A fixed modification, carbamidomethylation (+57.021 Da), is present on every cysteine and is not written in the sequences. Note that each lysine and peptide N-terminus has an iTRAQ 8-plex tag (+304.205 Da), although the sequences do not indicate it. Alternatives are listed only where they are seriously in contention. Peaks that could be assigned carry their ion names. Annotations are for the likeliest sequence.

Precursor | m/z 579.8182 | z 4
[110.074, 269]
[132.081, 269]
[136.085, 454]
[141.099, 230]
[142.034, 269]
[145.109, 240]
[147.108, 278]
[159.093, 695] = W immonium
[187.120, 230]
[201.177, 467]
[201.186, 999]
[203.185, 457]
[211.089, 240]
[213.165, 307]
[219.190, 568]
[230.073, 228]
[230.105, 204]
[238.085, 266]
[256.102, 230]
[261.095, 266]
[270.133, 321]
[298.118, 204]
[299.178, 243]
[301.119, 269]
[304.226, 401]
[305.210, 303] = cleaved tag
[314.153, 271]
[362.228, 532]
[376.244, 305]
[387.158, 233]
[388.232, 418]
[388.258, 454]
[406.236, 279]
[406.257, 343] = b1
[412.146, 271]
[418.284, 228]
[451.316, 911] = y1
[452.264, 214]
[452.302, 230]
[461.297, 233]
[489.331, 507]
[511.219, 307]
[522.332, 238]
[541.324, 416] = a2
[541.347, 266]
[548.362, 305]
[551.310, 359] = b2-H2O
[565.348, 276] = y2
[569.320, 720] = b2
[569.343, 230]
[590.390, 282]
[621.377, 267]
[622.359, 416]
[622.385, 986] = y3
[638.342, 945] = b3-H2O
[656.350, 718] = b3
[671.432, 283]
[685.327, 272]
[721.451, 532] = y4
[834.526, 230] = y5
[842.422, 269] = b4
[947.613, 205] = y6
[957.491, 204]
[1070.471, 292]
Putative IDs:
* TYSWDNAQVILVGNK | 0.85
* TYSWDNAQVLLVGNK | 0.10
These differ only by I and L, which have the same mass.
Molecular formula: C91[13C]14H166N26[15N]2O30
Calculated monoisotopic mass: 2315.2735 Da
Explained intensity: 34%
Measured neutral mass: 2315.244 Da
Order not fixed by the main ion series: D5-V9

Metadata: The sample comes from Rattus norvegicus. Proteolysis: trypsin. Instrument: TripleTOF 5600.